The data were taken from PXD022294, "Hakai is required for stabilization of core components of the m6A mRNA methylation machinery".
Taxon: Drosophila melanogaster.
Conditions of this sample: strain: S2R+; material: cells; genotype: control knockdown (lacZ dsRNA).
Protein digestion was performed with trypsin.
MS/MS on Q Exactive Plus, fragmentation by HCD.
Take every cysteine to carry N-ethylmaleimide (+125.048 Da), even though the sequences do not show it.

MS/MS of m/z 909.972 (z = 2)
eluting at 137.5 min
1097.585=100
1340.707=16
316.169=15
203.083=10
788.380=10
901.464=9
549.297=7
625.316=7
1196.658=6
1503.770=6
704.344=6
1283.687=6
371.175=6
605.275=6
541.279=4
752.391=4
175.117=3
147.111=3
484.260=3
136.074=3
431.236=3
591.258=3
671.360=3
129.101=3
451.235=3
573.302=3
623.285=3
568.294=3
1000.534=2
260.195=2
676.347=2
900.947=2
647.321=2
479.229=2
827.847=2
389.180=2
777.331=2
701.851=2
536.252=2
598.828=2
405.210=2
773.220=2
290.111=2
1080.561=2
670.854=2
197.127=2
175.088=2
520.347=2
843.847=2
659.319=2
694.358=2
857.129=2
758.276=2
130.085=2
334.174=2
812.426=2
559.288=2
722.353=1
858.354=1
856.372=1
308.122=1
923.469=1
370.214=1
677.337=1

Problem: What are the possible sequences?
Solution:
* MALYGSVPVIYGHGAQR (high, 99%)

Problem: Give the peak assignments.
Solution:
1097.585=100 [y10]
1340.707=16 [y13]
316.169=15 [b3]
203.083=10 [b2]
788.380=10 [y7]
901.464=9 [y8]
549.297=7 [y10 2+]
625.316=7 [y6]
1196.658=6 [y11]
1503.770=6 [y14]
704.344=6 [b7-H2O]
1283.687=6 [y12]
371.175=6 [unassigned]
605.275=6 [b6-H2O]
541.279=4 [unassigned]
752.391=4 [y14 2+]
175.117=3 [y1]
147.111=3 [unassigned]
484.260=3 [unassigned]
136.074=3 [imm. Y]
431.236=3 [y4]
591.258=3 [unassigned]
671.360=3 [y13 2+ isotope]
129.101=3 [unassigned]
451.235=3 [y8 2+]
573.302=3 [unassigned]
623.285=3 [b6]
568.294=3 [y5]
1000.534=2 [y9]
260.195=2 [unassigned]
676.347=2 [unassigned]
900.947=2 [unassigned]
647.321=2 [unassigned]
479.229=2 [b4]
827.847=2 [unassigned]
389.180=2 [unassigned]
777.331=2 [unassigned]
701.851=2 [unassigned]
536.252=2 [b5]
598.828=2 [y11 2+]
405.210=2 [int ALYG]
773.220=2 [unassigned]
290.111=2 [int YGS-H2O]
1080.561=2 [y10-NH3]
670.854=2 [y13 2+]
197.127=2 [int VP]
175.088=2 [a2]
520.347=2 [unassigned]
843.847=2 [unassigned]
659.319=2 [unassigned]
694.358=2 [a7]
857.129=2 [unassigned]
758.276=2 [unassigned]
130.085=2 [unassigned]
334.174=2 [int LYG]
812.426=2 [unassigned]
559.288=2 [unassigned]
722.353=1 [b7]
858.354=1 [unassigned]
856.372=1 [unassigned]
308.122=1 [int YGS]
923.469=1 [unassigned]
370.214=1 [unassigned]
677.337=1 [unassigned]

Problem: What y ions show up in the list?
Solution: y1, y4, y5, y6, y7, y8, y9, y10, y11, y12, y13 and y14.

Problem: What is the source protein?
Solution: Glucosidase II subunit alpha (GCS2alpha, Q7KMM4), residues 273 to 289.

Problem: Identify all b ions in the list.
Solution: b2, b3, b4, b5, b6 and b7.

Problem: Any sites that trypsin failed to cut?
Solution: Missed sites: 0.